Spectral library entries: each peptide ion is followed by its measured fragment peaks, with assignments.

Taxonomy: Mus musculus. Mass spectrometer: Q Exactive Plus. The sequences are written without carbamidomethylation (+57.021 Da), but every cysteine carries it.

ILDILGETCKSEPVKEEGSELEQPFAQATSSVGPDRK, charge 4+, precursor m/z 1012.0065
303.213	22	y2
316.164	12	y9^3
342.201	100	b3
427.290	35	a4
444.221	18	internal QPFA
455.285	57	b4
568.371	20	b5
572.313	43	y5
608.818	11	y12^2
671.388	11	y6
730.875	64	y14^2
758.412	17	y7
786.393	13	y15-17^2
794.912	11	y15^2
823.867	12	?
830.742	12	y23^3
845.448	27	y8
859.429	12	y16^2
880.408	15	?
896.115	11	y25^3
896.441	21	y25^3+i
914.685	11	?
914.923	14	?
915.975	13	y17^2
926.954	12	?
929.375	12	?
946.491	53	y9
955.724	14	?
955.960	29	?
962.944	17	?
971.488	16	b17^2
983.983	13	?
984.234	12	?
1003.475	12	?
1007.499	13	precursor-18^4
1007.753	19	precursor-17^4
1008.003	28	precursor-17^4+i
1008.488	13	?
1009.447	17	?
1017.528	54	y10
1052.516	22	y20^2
1098.534	15	?
1108.036	23	b20^2
1117.036	15	y21^2
1145.589	45	y11
1154.223	11	?
1159.883	66	y32^3
1164.583	18	b21^2
1180.545	14	?
1181.563	24	y22^2
1197.579	42	y33^3
1216.621	36	y12
1226.579	11	?
1229.107	23	b22^2
1235.610	13	?
1245.602	19	y23^2
1273.612	36	y35^3
1287.637	12	?
1293.139	64	b23^2
1343.679	11	y25^2
1359.679	39	b12
1363.684	16	y13
1460.741	72	y14
1555.794	16	b14
Conf.: 0.99

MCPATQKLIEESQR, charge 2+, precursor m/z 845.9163
129.102	9	?
141.102	3	internal PA-28
147.112	2	?
149.074	23	?
169.097	6	internal PA
175.090	3	?
175.119	6	y1
176.019	3	?
178.053	6	?
183.149	2	?
210.025	15	?
212.041	2	?
230.113	3	internal TQ
240.133	3	?
244.063	3	?
252.133	3	internal PAT-18
264.083	11	a2
270.144	5	internal PAT
275.051	8	?
292.077	31	b2
329.126	3	internal CPA
380.193	3	?
390.208	6	y3
398.202	7	internal PATQ
402.270	2	?
460.169	3	b4
519.251	8	y4
526.298	6	internal PATQK
543.205	2	b5-18
557.331	3	?
561.209	2	b5
568.304	3	?
586.321	3	?
612.870	3	?
616.335	5	y10^2
639.382	3	internal PATQKL
648.292	11	y5
651.850	2	y11^2
660.995	3	?
661.334	3	?
691.374	11	y12-18^2
700.379	100	y12^2
714.826	2	?
752.469	2	?
761.377	16	y6
771.385	2	y13-18^2
771.885	4	y13-17^2
775.366	3	?
780.394	16	y13^2
836.912	5	precursor-18^2
837.406	6	precursor-17^2
874.461	23	y7
930.455	4	b8
1002.554	18	y8
1019.514	4	?
1043.533	4	b9
1113.593	2	y9-17
1130.614	14	y9
1163.052	2	?
1231.661	14	y10
1302.703	6	y11
1381.737	2	y12-18
1382.727	4	y12-17
1399.751	55	y12
Conf.: 0.99